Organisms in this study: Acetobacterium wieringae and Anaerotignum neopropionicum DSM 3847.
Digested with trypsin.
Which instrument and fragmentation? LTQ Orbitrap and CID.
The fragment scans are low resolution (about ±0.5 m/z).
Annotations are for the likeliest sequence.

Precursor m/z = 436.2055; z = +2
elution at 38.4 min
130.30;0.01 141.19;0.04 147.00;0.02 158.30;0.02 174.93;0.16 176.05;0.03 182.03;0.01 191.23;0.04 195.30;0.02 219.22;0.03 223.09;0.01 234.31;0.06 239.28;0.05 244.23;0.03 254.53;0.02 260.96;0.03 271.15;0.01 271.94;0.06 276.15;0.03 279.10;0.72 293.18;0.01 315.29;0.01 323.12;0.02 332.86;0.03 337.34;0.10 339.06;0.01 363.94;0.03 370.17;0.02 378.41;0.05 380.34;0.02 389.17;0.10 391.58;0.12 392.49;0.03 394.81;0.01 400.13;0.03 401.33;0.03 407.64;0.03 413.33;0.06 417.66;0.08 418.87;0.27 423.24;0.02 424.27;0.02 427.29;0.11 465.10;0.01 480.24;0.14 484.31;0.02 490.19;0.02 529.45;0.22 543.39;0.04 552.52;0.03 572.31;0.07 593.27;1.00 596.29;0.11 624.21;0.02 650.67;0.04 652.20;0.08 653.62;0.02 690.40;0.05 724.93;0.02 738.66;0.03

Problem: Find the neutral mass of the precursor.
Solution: Evaluating 2 × (m/z − 1.00728) gives 870.396 Da.

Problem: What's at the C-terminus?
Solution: Y = tyrosine.

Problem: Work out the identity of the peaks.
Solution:
279.10,y2
596.29,y5
276.15,b3
480.24,b5
593.27,b6
690.40,b7
427.29,precursor-H2O 2+

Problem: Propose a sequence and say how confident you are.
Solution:
- AGM(ox)FGIPY, 0.98

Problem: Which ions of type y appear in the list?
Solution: y2 and y5.